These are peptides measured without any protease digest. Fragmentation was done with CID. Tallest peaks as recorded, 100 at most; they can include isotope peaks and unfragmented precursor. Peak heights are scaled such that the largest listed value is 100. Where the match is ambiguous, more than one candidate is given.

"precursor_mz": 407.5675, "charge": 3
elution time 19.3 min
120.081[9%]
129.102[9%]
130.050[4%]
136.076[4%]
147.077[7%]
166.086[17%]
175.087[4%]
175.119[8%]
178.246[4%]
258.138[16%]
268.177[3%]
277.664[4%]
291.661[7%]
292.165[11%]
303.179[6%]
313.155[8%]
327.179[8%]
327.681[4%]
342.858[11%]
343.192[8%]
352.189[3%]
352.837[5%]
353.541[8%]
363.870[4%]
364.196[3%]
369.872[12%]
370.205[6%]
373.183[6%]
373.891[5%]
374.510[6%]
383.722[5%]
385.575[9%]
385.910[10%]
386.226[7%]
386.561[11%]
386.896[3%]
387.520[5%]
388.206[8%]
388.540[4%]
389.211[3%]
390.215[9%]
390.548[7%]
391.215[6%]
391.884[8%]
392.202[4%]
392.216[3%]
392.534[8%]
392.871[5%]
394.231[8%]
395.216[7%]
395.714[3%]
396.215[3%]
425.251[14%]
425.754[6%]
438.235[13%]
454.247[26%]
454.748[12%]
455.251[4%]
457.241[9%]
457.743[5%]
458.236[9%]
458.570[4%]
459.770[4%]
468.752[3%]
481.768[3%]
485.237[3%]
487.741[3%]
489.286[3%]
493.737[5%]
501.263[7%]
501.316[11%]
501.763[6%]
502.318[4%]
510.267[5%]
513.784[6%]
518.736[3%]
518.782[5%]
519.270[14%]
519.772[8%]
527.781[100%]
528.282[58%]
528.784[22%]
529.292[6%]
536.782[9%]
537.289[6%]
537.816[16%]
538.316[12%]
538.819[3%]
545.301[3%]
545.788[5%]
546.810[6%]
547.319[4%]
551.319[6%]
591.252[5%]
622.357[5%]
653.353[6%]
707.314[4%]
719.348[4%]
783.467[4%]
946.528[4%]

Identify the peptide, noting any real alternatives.
KRWQAIYKQ
Certainty: 0.99

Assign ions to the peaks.
mz,ion
130.050,y1-NH3
136.076,imm Y
147.077,y1
268.177,b2-NH3
291.661,b4-NH3++
327.179,b5-NH3++
327.681,b5-NH3++ iso1
383.722,b6-NH3++
438.235,y3
468.752,y7++
537.816,b8++
538.316,b8++ iso1
538.819,b8++ iso2
546.810,y8++
551.319,y4
622.357,y5
653.353,b5-NH3
783.467,b6
946.528,b7

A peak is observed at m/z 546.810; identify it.
The ion observed at m/z 546.810 is y8++. It represents the last 8 residues (RWQAIYKQ), charge 2+.

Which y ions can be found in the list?
y1, y3, y4, y5, y7 and y8.